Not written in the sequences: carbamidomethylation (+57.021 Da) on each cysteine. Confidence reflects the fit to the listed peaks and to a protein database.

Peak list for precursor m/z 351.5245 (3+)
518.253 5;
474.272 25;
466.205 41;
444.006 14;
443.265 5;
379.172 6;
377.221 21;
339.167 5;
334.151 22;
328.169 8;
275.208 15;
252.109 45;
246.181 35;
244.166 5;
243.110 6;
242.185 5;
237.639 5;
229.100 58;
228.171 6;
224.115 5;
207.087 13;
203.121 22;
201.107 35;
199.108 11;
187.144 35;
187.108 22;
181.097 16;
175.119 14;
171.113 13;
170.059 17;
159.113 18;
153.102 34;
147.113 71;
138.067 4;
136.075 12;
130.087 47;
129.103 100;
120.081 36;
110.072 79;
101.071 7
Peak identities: y1 147.11, y2 246.18, y3 377.22, y4 474.27, y4²⁺ 237.64, b4 466.21, y1-H2O 129.10, y1-NH3 130.09, y2-H2O 228.17, b3-H2O 334.15, a2 187.11, int. PMV 328.17, Imm-H 110.07
Leading candidate: DVHNIPMVK (prob. 0.99)
Modifications: none | Chemical formula: C46H77N13O13S | Monoisotopic mass: 1051.5485 Da | Precursor error: +3.1 ppm | Backbone bonds with an ion: 5 of 8 | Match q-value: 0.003 | Source protein: Single Cache domain-containing protein (FUT82_01150, A0AAE6M5X1) | Neutral mass: 1051.552 Da

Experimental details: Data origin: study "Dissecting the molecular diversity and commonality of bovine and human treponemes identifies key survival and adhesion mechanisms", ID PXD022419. Sample conditions: material: cell pellet. Cleavage enzyme: trypsin. The experiment used Q Exactive as its mass spectrometer.